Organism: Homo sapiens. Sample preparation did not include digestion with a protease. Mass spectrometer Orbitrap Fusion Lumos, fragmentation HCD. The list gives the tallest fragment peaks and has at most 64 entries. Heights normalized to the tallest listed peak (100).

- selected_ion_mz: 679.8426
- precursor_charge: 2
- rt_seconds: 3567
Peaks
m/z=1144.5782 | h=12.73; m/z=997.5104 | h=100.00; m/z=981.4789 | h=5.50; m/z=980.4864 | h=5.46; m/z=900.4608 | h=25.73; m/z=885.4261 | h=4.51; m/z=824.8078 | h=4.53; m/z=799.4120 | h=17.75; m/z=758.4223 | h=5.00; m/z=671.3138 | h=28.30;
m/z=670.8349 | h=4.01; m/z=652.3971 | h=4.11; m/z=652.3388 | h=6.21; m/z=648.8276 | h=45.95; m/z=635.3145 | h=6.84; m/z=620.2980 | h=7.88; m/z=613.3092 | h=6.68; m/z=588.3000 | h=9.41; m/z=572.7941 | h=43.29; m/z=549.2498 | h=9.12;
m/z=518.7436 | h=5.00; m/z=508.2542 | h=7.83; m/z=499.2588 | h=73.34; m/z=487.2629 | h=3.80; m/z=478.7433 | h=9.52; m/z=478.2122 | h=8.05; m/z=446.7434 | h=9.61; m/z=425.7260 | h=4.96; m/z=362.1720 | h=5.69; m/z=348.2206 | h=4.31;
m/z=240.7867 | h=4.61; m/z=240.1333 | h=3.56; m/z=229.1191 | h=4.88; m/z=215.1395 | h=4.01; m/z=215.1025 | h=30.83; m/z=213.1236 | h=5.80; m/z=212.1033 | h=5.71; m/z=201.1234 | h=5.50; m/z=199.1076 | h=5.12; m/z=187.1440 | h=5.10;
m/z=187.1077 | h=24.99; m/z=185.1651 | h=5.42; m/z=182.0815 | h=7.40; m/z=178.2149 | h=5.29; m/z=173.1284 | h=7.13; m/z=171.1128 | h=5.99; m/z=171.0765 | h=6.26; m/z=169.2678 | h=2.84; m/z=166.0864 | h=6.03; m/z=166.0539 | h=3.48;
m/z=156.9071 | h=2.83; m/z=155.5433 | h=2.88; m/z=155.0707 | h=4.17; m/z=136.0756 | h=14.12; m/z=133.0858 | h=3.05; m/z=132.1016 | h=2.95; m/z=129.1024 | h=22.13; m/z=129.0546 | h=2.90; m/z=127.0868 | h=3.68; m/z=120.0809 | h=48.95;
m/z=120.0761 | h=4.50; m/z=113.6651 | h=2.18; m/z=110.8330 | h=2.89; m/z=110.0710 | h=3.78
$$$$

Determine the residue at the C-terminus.
Phenylalanine, i.e. F.

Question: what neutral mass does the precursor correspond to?
Taking the proton mass 1.00728 off the m/z and then multiplying by 2 gives 1357.671 Da.

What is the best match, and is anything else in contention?
DVFPTKYGREF
Assignment confidence: 0.99

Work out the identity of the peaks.
imm. F = 120.0809; imm. Y = 136.0756; y1 = 166.0864; int(PT-CO) = 171.1128; a2 = 187.1077; int(PT) = 199.1076; b2 = 215.1025; b3 = 362.1720; y8^2+ = 499.2588; y4 = 508.2542; y9^2+ = 572.7941; b10-H2O^2+ = 588.3000; p-H2O^2+ = 670.8349; y5 = 671.3138; y6 = 799.4120; y7 = 900.4608; y8-NH3 = 980.4864; y8 = 997.5104; y9 = 1144.5782

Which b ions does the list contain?
b2 and b3.

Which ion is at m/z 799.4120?
It is y6 at m/z 799.4120: the last 6 residues (KYGREF), charge 1+.

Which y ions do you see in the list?
y1, y4, y5, y6, y7, y8 and y9.

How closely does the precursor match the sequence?
A theoretical m/z of 679.8406 puts the error at +2.9 ppm.